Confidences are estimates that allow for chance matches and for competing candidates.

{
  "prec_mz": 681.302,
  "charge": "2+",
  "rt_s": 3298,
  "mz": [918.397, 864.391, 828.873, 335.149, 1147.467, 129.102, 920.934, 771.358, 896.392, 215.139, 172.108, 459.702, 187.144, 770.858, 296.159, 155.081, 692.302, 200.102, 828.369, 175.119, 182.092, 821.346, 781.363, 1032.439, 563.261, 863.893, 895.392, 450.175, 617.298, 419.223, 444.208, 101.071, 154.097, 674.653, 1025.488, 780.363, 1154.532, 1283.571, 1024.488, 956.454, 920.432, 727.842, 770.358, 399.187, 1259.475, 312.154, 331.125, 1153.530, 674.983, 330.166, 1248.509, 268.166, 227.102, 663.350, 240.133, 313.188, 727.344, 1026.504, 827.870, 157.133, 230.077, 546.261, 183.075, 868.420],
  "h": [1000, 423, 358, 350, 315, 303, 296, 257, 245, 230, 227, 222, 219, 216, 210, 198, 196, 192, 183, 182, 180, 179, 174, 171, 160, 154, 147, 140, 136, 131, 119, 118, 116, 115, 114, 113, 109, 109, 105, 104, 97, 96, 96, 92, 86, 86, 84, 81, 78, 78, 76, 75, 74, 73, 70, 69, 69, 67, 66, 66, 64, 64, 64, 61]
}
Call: LTDNPEEIDC(cam)R
Est. probability: 99%
PTMs: carbamidomethylation on C10; Cleavages seen: 10 of 10; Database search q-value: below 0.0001; Measured neutral mass: 1360.589 Da
Ions assigned: y1 (175.119) | a2 (187.144) | b2 (215.139) | b3-H2O (312.154) | b3 (330.166) | internal TDN (331.125) | y2 (335.149) | b4 (444.208) | y3 (450.175) | y7++ (459.702) | y4 (563.261) | y5 (692.302) | y6 (821.346) | y7 (918.397) | y8 (1032.439) | y9 (1147.467) | y10 (1248.509)

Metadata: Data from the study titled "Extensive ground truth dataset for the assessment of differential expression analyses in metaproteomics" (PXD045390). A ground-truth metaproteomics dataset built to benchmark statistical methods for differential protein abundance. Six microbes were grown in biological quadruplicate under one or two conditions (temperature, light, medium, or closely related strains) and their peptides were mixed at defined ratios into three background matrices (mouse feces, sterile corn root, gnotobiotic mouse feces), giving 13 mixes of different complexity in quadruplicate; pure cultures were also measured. enzyme=trypsin. Instrument = Orbitrap Exploris 480; fragmentation = HCD.